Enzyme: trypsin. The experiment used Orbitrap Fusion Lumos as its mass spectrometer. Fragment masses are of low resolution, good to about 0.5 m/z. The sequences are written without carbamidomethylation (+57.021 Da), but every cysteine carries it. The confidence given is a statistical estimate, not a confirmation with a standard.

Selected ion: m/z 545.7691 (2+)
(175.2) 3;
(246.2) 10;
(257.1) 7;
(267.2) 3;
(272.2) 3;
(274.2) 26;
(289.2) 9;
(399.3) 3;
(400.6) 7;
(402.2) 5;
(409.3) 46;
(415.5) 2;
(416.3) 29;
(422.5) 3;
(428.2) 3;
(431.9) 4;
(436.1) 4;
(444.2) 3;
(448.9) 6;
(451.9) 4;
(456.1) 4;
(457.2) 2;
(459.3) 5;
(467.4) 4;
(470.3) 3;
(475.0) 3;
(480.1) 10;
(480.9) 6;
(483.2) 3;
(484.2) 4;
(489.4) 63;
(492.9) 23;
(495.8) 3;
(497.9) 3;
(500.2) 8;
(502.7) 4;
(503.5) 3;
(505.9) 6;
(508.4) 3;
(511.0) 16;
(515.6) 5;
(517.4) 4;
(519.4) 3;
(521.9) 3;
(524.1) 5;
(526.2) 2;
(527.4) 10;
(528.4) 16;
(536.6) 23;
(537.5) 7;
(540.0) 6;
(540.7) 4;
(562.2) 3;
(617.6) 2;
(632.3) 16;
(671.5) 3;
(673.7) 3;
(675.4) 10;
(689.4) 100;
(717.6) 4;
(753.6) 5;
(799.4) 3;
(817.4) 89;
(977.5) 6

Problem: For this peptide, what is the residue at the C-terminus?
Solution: Arginine, R.

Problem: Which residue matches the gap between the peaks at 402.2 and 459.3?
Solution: Difference 57.1, in line with glycine (G) (residue mass 57.0).

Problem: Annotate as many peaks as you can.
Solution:
  175.2 y_1 +R
  416.3 y_4 +PGS
  632.3 y_6 +SE
  689.4 y_7 +G
  817.4 y_8 +K
  409.3 y_8^2+
  977.5 y_9 +C
  489.4 y_9^2+
  274.2 b_2 +LC
  402.2 b_3 +K
  459.3 b_4 +G
  675.4 b_6 +SE
  399.3 y_4-NH3
  799.4 y_8-H2O
  246.2 a_2
  528.4 b_5-H2O or y_5-NH3
  536.6 parent-H2O^2+

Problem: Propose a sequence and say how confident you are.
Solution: LCKGSEPGSR
Estimated confidence: very strong, 99%
Also possible: -

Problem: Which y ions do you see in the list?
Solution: y1, y4, y6, y7, y8 and y9.